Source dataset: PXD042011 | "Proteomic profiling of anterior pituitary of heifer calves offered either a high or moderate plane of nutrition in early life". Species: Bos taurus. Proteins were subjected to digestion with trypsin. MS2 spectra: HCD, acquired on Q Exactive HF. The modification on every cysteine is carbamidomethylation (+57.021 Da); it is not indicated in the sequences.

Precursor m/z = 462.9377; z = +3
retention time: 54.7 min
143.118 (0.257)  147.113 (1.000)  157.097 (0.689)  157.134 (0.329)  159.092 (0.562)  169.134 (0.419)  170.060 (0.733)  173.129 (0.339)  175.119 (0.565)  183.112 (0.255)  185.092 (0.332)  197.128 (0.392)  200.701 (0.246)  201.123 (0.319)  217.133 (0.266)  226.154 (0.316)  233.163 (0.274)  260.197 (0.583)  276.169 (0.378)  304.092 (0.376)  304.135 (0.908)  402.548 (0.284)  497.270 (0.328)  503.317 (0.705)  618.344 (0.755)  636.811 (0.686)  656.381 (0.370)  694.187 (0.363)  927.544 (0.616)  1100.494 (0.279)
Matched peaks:
147.113	y1+ +K
260.197	y2+ +L
503.317	y5+ +GSV
618.344	y6+ +D
927.544	y9+ +PVI
185.092	b2+ +SP
656.381	b6+
157.097	a2+
Candidate: SPFKPVIDGSVLK
P(correct): 99%
Modifications: none; Chemical formula: C65H107N15O18; Precursor mass error: -0.4 ppm; Backbone bonds with an ion: 7 of 12; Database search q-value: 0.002; Order taken from the database: S1-P2, F3-K4, P5-V6, G9-V11